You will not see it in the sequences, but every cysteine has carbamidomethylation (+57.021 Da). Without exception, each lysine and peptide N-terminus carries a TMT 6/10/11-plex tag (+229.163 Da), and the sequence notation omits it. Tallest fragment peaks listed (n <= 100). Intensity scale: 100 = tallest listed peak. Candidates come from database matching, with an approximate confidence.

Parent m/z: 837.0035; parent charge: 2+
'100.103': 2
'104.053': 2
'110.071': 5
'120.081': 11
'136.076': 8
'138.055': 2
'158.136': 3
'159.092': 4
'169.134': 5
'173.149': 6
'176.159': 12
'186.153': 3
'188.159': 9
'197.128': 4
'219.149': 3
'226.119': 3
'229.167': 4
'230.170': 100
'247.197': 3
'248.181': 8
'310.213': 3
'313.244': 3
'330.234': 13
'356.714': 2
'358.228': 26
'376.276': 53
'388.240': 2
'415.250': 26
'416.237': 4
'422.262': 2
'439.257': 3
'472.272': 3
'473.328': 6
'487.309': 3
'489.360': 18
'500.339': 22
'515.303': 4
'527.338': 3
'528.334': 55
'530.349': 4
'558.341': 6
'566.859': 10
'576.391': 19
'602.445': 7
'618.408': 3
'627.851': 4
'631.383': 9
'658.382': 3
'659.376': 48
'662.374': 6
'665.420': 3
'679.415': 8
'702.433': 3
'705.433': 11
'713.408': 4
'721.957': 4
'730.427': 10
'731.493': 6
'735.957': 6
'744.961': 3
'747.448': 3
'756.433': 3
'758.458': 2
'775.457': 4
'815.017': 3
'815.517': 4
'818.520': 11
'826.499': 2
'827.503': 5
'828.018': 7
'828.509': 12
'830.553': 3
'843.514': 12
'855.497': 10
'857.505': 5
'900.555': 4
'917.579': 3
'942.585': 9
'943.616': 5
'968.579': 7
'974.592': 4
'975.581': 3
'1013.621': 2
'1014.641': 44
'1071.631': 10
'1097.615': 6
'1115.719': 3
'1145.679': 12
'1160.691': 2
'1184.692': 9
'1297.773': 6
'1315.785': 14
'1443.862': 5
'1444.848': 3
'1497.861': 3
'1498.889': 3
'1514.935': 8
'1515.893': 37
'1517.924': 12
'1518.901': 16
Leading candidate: GN(deam)TRPVIELSK
Certainty: about even, 45%
Other candidates: GN(deam)TRPVILESK - less likely, 25%; another sequence or form - less likely, 30%
The order of two neighbouring residues is in doubt.
Precursor neutral mass: 1671.992 Da
Marked peaks, taking the likeliest candidate: {"230.170": "whole tag", "310.213": "int. PVI", "376.276": "y1+", "439.257": "int. PVIE", "576.391": "y3+", "659.376": "b4+", "705.433": "y4+", "756.433": "b5+", "818.520": "y5+", "855.497": "b6+", "900.555": "y6-NH3+", "917.579": "y6+", "968.579": "b7+", "1014.641": "y7+", "1097.615": "b8+"}

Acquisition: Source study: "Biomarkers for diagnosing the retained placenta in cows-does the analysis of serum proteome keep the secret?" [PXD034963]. Sample origin: Bos taurus. The study asked whether the serum proteome of dairy cows reveals biomarkers of retained placenta. Serum collected 12-24 h after calving from 9 cows with retained placenta and 6 with physiologic puerperium was compared by TMT-labelled LC-MS/MS, with each run holding five samples plus a pooled internal standard. Sample conditions: material: serum; time: 12-24 h after calving; mixed groups: retained placenta and physiologic puerperium samples plus pooled internal standard. Enzyme: trypsin. MS used: Q Exactive.